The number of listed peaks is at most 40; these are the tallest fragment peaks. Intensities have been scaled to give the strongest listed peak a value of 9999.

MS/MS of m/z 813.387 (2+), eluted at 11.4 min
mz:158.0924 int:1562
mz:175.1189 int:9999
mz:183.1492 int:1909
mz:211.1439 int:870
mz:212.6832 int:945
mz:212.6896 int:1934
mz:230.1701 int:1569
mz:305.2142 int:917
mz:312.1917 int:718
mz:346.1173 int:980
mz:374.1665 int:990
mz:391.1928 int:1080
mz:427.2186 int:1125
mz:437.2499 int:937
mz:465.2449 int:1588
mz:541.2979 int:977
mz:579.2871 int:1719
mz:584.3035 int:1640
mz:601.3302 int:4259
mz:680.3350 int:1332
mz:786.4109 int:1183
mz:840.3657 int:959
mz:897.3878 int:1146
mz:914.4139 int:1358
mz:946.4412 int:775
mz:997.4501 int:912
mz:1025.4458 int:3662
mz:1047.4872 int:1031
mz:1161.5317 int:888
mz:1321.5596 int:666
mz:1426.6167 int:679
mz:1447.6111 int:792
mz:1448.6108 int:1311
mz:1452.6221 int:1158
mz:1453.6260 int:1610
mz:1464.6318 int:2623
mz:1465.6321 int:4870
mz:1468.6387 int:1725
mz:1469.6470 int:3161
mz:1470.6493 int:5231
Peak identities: 175.1189 y1 +R; 391.1928 y3 +TD; 601.3302 y5 +PI; 786.4109 y7 +GQ; 946.4412 y8 +C[Carbamidomethyl]; 1047.4872 y9 +T; 1161.5317 y10 +N; 465.2449 b1 +[TMTpro]-C[Carbamidomethyl]; 579.2871 b2 +N; 680.3350 b3 +T; 840.3657 b4 +C[Carbamidomethyl]; 897.3878 b5 +G; 1025.4458 b6 +Q; 158.0924 y1-NH3; 374.1665 y3-NH3; 584.3035 y5-NH3; 437.2499 a1; 997.4501 a6; 183.1492 int. PI-CO; 211.1439 int. PI; 312.1917 int. PIT; 346.1173 int. C[Carbamidomethyl]GQ; 427.2186 int. PITD; 305.2142 whole tag
Match: [TMTpro]-C[Carbamidomethyl]NTC[Carbamidomethyl]GQPITDR, 0.99
Backbone bonds with an ion: 8 of 10
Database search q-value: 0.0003
Protein match: Zyxin (Zyx, D4A7U1)
Taxon: Rattus norvegicus
Measured neutral mass: 1624.759 Da
Stretches of unproven order: P7-I8, T9-D10

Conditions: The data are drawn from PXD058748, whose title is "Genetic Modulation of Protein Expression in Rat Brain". The sample was prepared from Rattus norvegicus. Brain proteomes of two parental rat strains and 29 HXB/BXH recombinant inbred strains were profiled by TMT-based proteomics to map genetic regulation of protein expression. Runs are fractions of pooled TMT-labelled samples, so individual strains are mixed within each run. Proteins were proteolysed with trypsin. For these measurements the instrument was Orbitrap Fusion and fragmentation was done by HCD.